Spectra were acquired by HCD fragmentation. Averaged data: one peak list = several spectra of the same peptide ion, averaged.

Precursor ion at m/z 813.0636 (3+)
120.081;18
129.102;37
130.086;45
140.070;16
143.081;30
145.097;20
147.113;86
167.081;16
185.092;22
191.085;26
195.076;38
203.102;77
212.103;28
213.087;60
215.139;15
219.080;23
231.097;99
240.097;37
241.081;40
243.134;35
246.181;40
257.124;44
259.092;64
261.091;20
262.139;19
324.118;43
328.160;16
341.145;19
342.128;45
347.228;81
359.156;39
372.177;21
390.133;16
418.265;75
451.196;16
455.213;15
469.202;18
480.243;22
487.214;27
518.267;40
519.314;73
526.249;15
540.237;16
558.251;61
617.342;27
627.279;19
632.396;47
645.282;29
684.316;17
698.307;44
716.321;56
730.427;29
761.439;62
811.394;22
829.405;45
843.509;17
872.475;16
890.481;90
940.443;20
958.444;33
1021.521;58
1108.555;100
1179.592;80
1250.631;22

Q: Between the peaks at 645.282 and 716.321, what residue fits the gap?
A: It works out to 71.039, which fits alanine (A) (residue mass 71.037).

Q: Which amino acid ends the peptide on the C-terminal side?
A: Lysine, K.

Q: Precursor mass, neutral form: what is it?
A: Multiplying (m/z − 1.00728) by 3 gives a neutral mass of 2436.169 Da.

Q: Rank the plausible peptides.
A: TEQQASALEETAASMEQLTATVK [0.95]

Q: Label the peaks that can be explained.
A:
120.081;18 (none)
129.102;37 (y1-18)
130.086;45 (y1-17)
140.070;16 (none)
143.081;30 (int. AA)
145.097;20 (none)
147.113;86 (y1)
167.081;16 (none)
185.092;22 (none)
191.085;26 (int. SM-28)
195.076;38 (none)
203.102;77 (a2)
212.103;28 (none)
213.087;60 (b2-18)
215.139;15 (int. LT)
219.080;23 (int. SM)
231.097;99 (b2)
240.097;37 (none)
241.081;40 (int. EE-18)
243.134;35 (int. LE)
246.181;40 (y2)
257.124;44 (int. QQ)
259.092;64 (int. EE)
261.091;20 (int. ME)
262.139;19 (none)
324.118;43 (none)
328.160;16 (int. QQA)
341.145;19 (b3-18)
342.128;45 (b3-17)
347.228;81 (y3)
359.156;39 (b3)
372.177;21 (int. LEE)
390.133;16 (none)
418.265;75 (y4)
451.196;16 (none)
455.213;15 (none)
469.202;18 (b4-18)
480.243;22 (none)
487.214;27 (b4)
518.267;40 (none)
519.314;73 (y5)
526.249;15 (none)
540.237;16 (b5-18)
558.251;61 (b5)
617.342;27 (none)
627.279;19 (none)
632.396;47 (y6)
645.282;29 (b6)
684.316;17 (none)
698.307;44 (b7-18)
716.321;56 (b7)
730.427;29 (none)
761.439;62 (none)
811.394;22 (b8-18)
829.405;45 (b8)
843.509;17 (none)
872.475;16 (y8-17)
890.481;90 (none)
940.443;20 (none)
958.444;33 (b9)
1021.521;58 (none)
1108.555;100 (none)
1179.592;80 (none)
1250.631;22 (none)

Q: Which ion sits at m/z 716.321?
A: Ion b7 is the peak at m/z 716.321: the first 7 residues (TEQQASA), charge 1+.

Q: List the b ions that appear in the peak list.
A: b2, b3, b4, b5, b6, b7, b8 and b9.